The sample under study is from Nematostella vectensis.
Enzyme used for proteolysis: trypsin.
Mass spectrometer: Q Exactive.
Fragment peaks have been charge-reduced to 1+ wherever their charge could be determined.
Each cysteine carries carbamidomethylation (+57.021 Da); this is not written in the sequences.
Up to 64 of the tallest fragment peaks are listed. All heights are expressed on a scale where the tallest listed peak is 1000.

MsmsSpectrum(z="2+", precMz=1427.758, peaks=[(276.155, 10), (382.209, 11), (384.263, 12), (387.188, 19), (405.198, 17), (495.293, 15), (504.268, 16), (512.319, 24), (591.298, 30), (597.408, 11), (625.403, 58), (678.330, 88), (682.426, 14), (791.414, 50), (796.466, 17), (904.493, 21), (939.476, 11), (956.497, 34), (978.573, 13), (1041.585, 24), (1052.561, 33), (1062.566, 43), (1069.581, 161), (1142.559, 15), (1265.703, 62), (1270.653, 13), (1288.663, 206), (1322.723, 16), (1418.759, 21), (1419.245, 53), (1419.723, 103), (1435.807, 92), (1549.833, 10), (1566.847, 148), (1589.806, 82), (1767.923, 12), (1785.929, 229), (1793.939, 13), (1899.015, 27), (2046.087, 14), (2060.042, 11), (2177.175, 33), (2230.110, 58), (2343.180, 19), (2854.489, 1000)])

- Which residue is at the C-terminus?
  That is lysine (K).

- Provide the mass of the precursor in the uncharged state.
  2853.501 Da. Working: subtract the proton mass 1.00728 from the m/z, then multiply by 2.

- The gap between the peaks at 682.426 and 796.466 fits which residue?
  Taking the difference yields 114.040, in agreement with asparagine (N), residue mass 114.043.

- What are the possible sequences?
  KAALQIGNCLPVGIMPEGTIISSVEEK
ID confidence: firm
Other candidates: n/a

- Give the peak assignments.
  276.155 y2; 405.198 y3; 504.268 y4; 591.298 y5; 678.330 y6; 791.414 y7; 904.493 y8; 1062.566 y10; 1288.663 y12; 1589.806 y15; 1785.929 y17; 1899.015 y18; 2230.110 y21; 2343.180 y22; 384.263 b4; 512.319 b5; 625.403 b6; 682.426 b7; 796.466 b8; 956.497 b9; 1069.581 b10; 1265.703 b12; 1322.723 b13; 1435.807 b14; 1566.847 b15; 2177.175 b21; 387.188 y3-H2O; 1270.653 y12-H2O; 1767.923 y17-H2O; 495.293 b5-NH3; 939.476 b9-NH3; 1052.561 b10-NH3; 1549.833 b15-NH3; 2046.087 b20-H2O; 597.408 a6; 1041.585 a10; 1418.759 p-H2O^2; 1419.245 p-NH3^2; 2854.489 p

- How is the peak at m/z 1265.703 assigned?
  Assignment for m/z 1265.703: b12, i.e. the first 12 residues (KAALQIGNCLPV), charge 1+.

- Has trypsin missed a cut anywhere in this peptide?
  Yes; the enzyme missed 1, after K1.